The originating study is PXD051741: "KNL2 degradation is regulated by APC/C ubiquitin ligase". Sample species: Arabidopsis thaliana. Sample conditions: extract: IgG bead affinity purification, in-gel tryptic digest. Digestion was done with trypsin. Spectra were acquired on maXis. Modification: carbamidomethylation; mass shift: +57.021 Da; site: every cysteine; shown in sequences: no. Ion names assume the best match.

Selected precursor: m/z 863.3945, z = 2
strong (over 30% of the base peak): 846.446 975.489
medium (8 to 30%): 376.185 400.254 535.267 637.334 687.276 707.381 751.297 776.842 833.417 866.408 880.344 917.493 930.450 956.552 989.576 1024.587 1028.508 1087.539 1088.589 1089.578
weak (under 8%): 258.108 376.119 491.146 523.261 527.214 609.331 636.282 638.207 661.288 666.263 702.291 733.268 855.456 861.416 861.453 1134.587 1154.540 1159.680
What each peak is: 376.119 b3 | 376.185 int(DFL) | 491.146 b4 | 535.267 y4 | 609.331 y10-H2O^2 | 638.207 b5 | 751.297 b6 | 846.446 y7 | 880.344 b7 | 975.489 y8 | 1088.589 y9
Sequence: DMEDFLEPTLSLCR [probable, 90%]
Elemental formula: C73H116N18O26S2 | Monoisotopic mass: 1724.7750 Da | Mass error: -0.3 ppm | Bond coverage: 6 of 13 | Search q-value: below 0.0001 | Measured neutral mass: 1724.774 Da | Order taken from the database: D1-E3, P8-L10, S11-R14